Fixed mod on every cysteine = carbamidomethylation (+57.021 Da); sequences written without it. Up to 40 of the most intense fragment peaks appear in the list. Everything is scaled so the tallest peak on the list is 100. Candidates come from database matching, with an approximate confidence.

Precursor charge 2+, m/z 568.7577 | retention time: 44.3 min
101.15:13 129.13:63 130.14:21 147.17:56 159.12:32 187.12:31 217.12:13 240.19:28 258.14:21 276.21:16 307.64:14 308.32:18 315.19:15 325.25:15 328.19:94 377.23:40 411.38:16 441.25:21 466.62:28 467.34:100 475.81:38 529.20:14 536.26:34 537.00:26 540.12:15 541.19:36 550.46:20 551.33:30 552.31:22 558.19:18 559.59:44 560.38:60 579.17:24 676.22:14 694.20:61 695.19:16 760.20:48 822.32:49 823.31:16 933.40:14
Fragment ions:
y1 +K: 147.17
y2 +E: 276.21
y3 +T: 377.23
y5 +SD: 579.17
y6 +D: 694.20
y7 +K: 822.32
y8++ +Q: 475.81
b2 +GE: 187.12
b3 +Q: 315.19
b5 +KD: 558.19
b7 +SD: 760.20
y1-H2O: 129.13
y2-H2O: 258.14
y6-H2O: 676.22
y8-NH3: 933.40
y8-H2O++: 466.62
b5-NH3: 541.19
a2: 159.12
b5-H2O or y9++: 540.12
precursor-H2O++: 559.59
y6 isotope: 695.19
y7 isotope: 823.31
Shortlist:
#1 GEQKDSDTEK: 99%
Mods: none | Chemical formula: C44H73N13O22 | Calculated mass: 1135.4993 Da | Error: +1.4 ppm | Intensity explained: 55% | Backbone bonds with an ion: 7 of 9 | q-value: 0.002 | Source protein: Ankyrin repeat domain-containing protein 11 (Ankrd11, E9Q4F7) | Species: Mus musculus | Peptide ends: one end was not made by the enzyme | Order taken from the database: G1-E2, S6-D7

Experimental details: Digest: trypsin. Fragmentation method: HCD. Fragments were measured at unit resolution, so match them within 0.5 m/z.